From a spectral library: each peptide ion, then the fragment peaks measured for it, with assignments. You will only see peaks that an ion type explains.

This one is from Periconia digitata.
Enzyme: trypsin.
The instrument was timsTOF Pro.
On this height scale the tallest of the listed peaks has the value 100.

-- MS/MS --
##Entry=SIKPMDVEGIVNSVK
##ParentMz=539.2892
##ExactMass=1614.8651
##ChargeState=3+
mass/charge Relative    Annotation
-----------------------------------
333.208     2           y3
344.126     4           int. PMD
447.253     11          y4
450.723     2           b8 2+
472.218     5           int. KPMD
527.262     1           b10-NH3 2+
529.316     4           a5
546.319     56          y5
557.312     5           b5
572.237     4           int. PMDVE
659.402     13          y6
672.333     82          b6
699.389     8           y7-NH3
716.426     100         y7
743.408     4           a7
753.380     1           b7-H2O
771.401     36          b7
827.459     18          y8-H2O
845.468     42          y8
900.442     4           b8
939.450     2           b9-H2O
944.537     3           y9
957.459     20          b9
1070.551    2           b10
1190.617    2           y11
1287.674    2           y12
1415.751    11          y13
1416.754    15          y13 13C
Certainty: 99%